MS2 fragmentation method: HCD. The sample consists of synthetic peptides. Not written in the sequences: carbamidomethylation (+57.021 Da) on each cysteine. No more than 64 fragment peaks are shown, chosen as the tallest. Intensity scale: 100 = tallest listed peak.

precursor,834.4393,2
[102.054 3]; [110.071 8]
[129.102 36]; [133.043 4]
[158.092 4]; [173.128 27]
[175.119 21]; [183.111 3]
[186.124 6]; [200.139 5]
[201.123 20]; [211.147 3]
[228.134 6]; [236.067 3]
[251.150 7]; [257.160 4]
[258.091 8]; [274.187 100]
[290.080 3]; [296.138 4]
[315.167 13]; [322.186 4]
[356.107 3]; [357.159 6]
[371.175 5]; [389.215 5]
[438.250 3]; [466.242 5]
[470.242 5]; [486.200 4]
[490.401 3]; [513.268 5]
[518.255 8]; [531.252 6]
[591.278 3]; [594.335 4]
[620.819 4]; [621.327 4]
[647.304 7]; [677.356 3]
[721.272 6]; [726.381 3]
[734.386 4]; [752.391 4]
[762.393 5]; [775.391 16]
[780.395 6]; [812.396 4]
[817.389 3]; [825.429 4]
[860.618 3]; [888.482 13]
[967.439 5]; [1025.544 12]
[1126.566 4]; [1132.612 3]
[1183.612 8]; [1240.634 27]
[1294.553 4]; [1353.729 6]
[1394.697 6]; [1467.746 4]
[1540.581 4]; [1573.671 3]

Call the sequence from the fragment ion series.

From precursor m/z 834.4393 and charge 2+, the neutral mass comes to 1666.864 Da.

Reading from the C-terminal end, the y series starts at water plus a proton (19.018):
y1 175.119: +156.101 = R
y2 274.187: +99.068 = V
y3 389.215: +115.028 = D
y4 518.255: +129.040 = E
y5 647.304: +129.049 = E
y6 775.391: +128.087 = K
y7 888.482: +113.091 = L/I
y8 1025.544: +137.062 = H
y10 1183.612: +158.068 = a mass that would fit A + S, or G + T
y11 1240.634: +57.022 = G
y12 1353.729: +113.095 = L/I
From the final y ion to the whole peptide (MH+): 314.14 = a mass that would fit Q + W

b ions read from the N-terminal end; the starting point is a proton (1.007):
b2 201.123: +200.116 = a mass that would fit L/I + S, or T + V
b3 315.167: +114.044 = N
b 780.395: +465.228 = a gap, left open
b 1394.697: +614.302 = a gap, left open
(MH+ - H2O) less the final b ion: 255.16 = a mass that would fit R + V

So far the sequence reads [gap 200.116]NLG[gap 158.068]HLKEEDVR, with masses in place of the unread parts. Each L may be isoleucine.

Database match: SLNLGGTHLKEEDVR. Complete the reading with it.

200.116: SL, 200.116 by calculation
158.068: GT, 158.069 by calculation
Its calculated mass is 1666.864 Da, and the precursor gives 1666.864.

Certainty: 99%
What each peak is:
y1: 175.119
y2: 274.187
y3: 389.215
y4: 518.255
y5: 647.304
y6: 775.391
y7: 888.482
y8: 1025.544
y8++: 513.268
y9: 1126.566
y10: 1183.612
y11: 1240.634
y11++: 620.819
y12: 1353.729
y12++: 677.356
y13: 1467.746
y13++: 734.386
b2: 201.123
b3: 315.167
b8: 780.395
b13: 1394.697
y1-NH3: 158.092
y2-NH3: 257.160
b2-H2O: 183.111
b8-H2O: 762.393
b11-H2O: 1132.612
a2: 173.128
p-H2O++: 825.429
int(LN-CO): 200.139
int(LN): 228.134
int(HL): 251.150
int(GTH): 296.138
imm. E: 102.054
imm. H: 110.071
y11++ isotope: 621.327